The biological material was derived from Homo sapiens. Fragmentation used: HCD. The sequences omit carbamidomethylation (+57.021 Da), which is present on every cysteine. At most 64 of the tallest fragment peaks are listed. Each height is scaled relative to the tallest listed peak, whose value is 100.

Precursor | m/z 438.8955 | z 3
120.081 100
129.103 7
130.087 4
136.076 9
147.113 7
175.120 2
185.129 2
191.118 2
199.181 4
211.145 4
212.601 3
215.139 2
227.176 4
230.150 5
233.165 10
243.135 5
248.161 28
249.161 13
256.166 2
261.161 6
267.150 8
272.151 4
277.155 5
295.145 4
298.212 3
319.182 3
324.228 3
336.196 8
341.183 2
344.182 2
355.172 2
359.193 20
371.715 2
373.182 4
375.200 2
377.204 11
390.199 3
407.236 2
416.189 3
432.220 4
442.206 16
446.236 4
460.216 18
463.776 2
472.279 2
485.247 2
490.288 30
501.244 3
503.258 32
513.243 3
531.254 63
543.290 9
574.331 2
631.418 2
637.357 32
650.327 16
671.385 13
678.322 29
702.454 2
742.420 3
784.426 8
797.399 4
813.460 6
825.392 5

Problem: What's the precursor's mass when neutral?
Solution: Multiplying (m/z − 1.00728) by 3 gives a neutral mass of 1313.665 Da.

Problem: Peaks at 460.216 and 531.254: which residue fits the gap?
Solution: Delta = 71.038; match: alanine (A) (residue mass 71.037).

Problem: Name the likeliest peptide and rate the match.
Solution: RDTSAFFLETK [99%]

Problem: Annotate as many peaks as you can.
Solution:
120.081,imm F
129.103,y1-H2O+
130.087,y1-NH3+
147.113,y1+
215.139,internal LE-CO
230.150,y2-H2O+
233.165,internal FL-CO
243.135,internal LE
248.161,y2+
261.161,internal FL
267.150,internal FF-CO
295.145,internal FF
319.182,y5++
344.182,internal LET
355.172,b3-H2O+
359.193,y3-H2O+
373.182,b3+
377.204,y3+
432.220,a4+
442.206,b4-H2O+
460.216,b4+
472.279,y4-H2O+
490.288,y4+
503.258,a5+
513.243,b5-H2O+
531.254,b5+
637.357,y5+
650.327,a6+
678.322,b6+
784.426,y6+
797.399,a7+
825.392,b7+

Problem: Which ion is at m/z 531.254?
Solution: The peak at m/z 531.254 comes from b5+, that is, the first 5 residues (RDTSA), charge 1+.

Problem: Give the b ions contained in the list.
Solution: b3, b4, b5, b6 and b7.

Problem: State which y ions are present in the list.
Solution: y1, y2, y3, y4, y5 and y6.

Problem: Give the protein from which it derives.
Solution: Docking protein 2 (DOK2, O60496), residues 79 to 89.